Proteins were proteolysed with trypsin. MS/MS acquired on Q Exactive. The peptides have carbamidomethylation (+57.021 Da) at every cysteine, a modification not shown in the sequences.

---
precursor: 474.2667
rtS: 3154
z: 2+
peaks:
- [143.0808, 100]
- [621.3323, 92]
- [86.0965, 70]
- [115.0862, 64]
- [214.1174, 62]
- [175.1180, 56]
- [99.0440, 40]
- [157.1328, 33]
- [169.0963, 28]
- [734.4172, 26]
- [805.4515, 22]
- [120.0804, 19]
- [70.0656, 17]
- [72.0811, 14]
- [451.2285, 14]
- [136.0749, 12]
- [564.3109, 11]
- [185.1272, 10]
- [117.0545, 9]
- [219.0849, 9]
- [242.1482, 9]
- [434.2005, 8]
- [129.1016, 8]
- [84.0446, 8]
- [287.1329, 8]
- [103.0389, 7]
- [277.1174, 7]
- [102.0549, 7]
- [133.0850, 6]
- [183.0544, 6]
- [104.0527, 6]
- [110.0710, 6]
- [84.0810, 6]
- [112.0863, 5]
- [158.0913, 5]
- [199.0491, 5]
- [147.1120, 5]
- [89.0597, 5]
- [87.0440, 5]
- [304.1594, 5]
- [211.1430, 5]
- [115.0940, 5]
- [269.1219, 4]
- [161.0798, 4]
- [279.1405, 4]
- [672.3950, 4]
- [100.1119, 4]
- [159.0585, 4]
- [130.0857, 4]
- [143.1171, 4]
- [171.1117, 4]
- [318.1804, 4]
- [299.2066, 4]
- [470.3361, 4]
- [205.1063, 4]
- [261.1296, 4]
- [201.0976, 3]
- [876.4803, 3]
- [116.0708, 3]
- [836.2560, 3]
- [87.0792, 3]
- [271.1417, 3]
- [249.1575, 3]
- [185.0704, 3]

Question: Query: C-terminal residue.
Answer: Arginine, i.e. R.

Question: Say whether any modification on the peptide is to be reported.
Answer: No, nothing to report.

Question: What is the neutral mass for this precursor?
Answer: 946.519 Da, from (m/z − 1.00728) × 2.

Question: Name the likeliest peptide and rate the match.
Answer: AAALGLFER
Reliability: near certain

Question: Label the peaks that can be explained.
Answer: imm(E-18) (84.04), imm(L/I) (86.10), imm(E) (102.05), imm(R-17) (112.09), a2 (115.09), imm(F) (120.08), b2 (143.08), internal-LG-28 (143.12), internal-AL-28 (157.13), y1-17 (158.09), internal-LG (171.11), y1 (175.12), internal-AL (185.13), b3 (214.12), internal-ALG (242.15), internal-FE (277.12), y2-17 (287.13), y2 (304.16), internal-GLF (318.18), y3-17 (434.20), y3 (451.23), y4 (564.31), y5 (621.33), y6 (734.42), y7 (805.45)

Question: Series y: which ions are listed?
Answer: y1, y2, y3, y4, y5, y6 and y7.